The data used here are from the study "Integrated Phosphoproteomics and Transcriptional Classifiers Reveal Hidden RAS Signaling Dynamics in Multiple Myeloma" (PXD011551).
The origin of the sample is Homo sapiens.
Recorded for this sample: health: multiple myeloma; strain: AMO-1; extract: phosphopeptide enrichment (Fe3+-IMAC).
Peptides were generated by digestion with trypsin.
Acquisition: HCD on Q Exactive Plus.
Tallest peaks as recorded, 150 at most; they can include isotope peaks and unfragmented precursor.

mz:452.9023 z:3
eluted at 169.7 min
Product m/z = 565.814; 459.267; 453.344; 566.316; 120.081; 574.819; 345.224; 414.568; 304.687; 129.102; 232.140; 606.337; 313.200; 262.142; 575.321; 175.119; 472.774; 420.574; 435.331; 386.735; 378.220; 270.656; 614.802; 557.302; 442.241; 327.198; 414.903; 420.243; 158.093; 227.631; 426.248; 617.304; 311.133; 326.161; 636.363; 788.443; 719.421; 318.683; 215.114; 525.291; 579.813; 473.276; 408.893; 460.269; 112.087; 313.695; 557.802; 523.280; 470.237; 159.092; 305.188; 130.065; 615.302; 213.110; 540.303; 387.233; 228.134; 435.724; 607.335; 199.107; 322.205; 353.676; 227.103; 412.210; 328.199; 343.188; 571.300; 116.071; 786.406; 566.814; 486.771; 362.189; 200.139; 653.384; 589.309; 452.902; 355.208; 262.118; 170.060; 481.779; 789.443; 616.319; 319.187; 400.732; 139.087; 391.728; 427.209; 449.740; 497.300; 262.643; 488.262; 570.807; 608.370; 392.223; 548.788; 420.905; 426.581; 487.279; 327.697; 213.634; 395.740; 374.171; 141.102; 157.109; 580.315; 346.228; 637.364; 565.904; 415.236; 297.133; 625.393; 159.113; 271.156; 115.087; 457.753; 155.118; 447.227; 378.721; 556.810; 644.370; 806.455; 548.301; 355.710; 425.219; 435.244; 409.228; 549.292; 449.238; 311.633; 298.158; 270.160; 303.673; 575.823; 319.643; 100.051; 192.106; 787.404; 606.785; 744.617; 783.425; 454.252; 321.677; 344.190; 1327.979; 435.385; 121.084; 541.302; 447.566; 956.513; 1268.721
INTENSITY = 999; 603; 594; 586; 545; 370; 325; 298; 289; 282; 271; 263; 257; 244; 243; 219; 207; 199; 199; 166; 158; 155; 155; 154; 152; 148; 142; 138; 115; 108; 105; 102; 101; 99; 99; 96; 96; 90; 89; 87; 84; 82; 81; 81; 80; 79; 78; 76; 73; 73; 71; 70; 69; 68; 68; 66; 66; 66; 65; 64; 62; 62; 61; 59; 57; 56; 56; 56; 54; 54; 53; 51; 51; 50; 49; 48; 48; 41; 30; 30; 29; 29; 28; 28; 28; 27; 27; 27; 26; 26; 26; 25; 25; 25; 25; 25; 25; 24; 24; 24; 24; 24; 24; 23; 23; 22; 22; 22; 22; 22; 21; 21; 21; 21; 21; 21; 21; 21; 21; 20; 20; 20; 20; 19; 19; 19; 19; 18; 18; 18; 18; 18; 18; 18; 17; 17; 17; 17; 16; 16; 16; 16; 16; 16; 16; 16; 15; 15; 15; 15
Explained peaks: 175.119 is y1 +R | 232.140 is y2 +G | 345.224 is y3 +L | 459.267 is y4 +N | 606.337 is y5 +F | 303.673 is y5++ | 719.421 is y6 +I | 614.802 is y9++ +WRS[Phospho] | 158.093 is b2++ +KW | 319.643 is b4++ +RS[Phospho] | 157.109 is y1-H2O | 215.114 is y2-NH3 | 442.241 is y4-NH3 | 589.309 is y5-NH3 | 788.443 is y7-H3PO4 | 472.774 is y8-H3PO4++ | 565.814 is y9-H3PO4++ | 298.158 is b2-NH3 | 227.631 is b3-NH3++ | 540.303 is b4-H3PO4 | 270.656 is b4-H3PO4++ | 311.133 is b4-NH3++ | 653.384 is b5-H3PO4 | 327.198 is b5-H3PO4++ | 400.732 is b6-H3PO4++ | 457.753 is b7-H3PO4++ | 420.243 is precursor-H3PO4+++ | 447.227 is precursor-NH3+++ | 452.902 is precursor+++ | 200.139 is int NL-CO | 228.134 is int NL | 262.118 is int FN | 343.188 is int WR | 112.087 is immonium R-NH3 | 120.081 is immonium F | 159.092 is immonium W | 121.084 is immonium F iso1 | 271.156 is b4-H3PO4++ iso1 | 311.633 is b4-NH3++ iso1 | 327.697 is b5-H3PO4++ iso1 | 344.190 is int WR iso1 | 346.228 is y3 iso1 | 420.574 is precursor-H3PO4+++ iso1 | 420.905 is precursor-H3PO4+++ iso2 | 447.566 is precursor-NH3+++ iso1 | 460.269 is y4 iso1 | 473.276 is y8-H3PO4++ iso1 | 541.302 is b4-H3PO4 iso1 | 566.316 is y9-H3PO4++ iso1 | 566.814 is y9-H3PO4++ iso2 | 607.335 is y5 iso1 | 615.302 is y9++ iso1 | 789.443 is y7-H3PO4 iso1
Assignment: KWRS[Phospho]IFNLGR - firm
Monoisotopic mass: 1355.6864 Da
Error: -0.9 ppm
Matched intensity: 51%
Bond coverage: 8 of 9
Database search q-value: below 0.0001
Protein match: Rho GTPase-activating protein 30 (ARHGAP30, Q7Z6I6)
Position in protein: 288-297
Organism: Homo sapiens
Observed mass: 1355.685 Da
Order not fixed by the main ion series: R3-S4